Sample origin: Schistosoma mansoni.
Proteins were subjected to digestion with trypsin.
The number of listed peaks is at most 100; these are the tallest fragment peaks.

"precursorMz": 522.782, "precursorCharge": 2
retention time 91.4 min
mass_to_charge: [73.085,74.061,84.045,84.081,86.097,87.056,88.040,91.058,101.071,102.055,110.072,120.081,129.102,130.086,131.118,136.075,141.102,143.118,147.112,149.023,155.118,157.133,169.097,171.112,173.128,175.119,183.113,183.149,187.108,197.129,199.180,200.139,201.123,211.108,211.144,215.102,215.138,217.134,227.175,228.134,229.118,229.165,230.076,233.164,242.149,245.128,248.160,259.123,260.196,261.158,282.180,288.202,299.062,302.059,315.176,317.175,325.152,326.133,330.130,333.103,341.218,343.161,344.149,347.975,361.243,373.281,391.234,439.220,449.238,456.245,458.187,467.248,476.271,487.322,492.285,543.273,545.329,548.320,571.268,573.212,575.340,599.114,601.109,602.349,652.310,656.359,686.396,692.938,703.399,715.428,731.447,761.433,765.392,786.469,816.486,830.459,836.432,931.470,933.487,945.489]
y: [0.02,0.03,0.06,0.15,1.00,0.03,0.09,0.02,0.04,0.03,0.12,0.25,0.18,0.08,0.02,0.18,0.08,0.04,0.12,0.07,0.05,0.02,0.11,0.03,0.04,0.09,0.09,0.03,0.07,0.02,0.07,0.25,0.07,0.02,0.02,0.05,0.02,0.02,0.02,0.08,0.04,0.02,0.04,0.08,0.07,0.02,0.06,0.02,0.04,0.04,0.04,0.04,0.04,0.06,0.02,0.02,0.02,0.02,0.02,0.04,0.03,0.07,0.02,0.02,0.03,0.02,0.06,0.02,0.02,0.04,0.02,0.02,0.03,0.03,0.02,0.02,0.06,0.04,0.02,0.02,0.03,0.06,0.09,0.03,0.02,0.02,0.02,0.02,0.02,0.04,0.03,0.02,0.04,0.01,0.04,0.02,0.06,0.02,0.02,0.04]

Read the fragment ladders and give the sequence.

The precursor ion at m/z 522.782 carries charge 2+, so its neutral mass is 1043.549 Da.

y series | from C-terminus | start H2O + H+ (19.018):
y1 147.112: +128.094 = K
y2 260.196: +113.084 = L/I
y3 373.281: +113.085 = L/I
y4 487.322: +114.041 = N
y5 602.349: +115.027 = D
y6 715.428: +113.079 = L/I
y7 830.459: +115.031 = D
y8 945.489: +115.030 = D
Whole peptide (MH+) minus the last y ion: 99.07 = V

Reading the b ions from the N-terminus, with a proton (1.007) as the start:
b2 215.102: +214.095 = perhaps D + V (order unknown)
b3 330.130: +115.028 = D

Calculated mass 1043.550 Da; matched peptide VDDIDNLLK. The steps do not tell L from I, so the letters chosen there are not shown by the ladders.

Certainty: 0.99
Explained peaks:
Imm-K-NH3: 84.081
Imm-L/I: 86.097
Imm-N: 87.056
Imm-D: 88.040
y1-H2O: 129.102
y1-NH3: 130.086
y1: 147.112
a2: 187.108
b2: 215.102
y2: 260.196
b3: 330.130
internal IDN: 343.161
y3: 373.281
internal IDNL: 456.245
internal DIDN: 458.187
y4: 487.322
y5: 602.349
y6: 715.428
y7: 830.459
y8: 945.489
Probable co-eluting peptide: NLLQVDLTK, charge 2, m/z 522.31; its peaks: b2 228.134, y2 248.160, b3 341.218, y3 361.243, y4 476.271, y5 575.340, y6 703.399, y7 816.486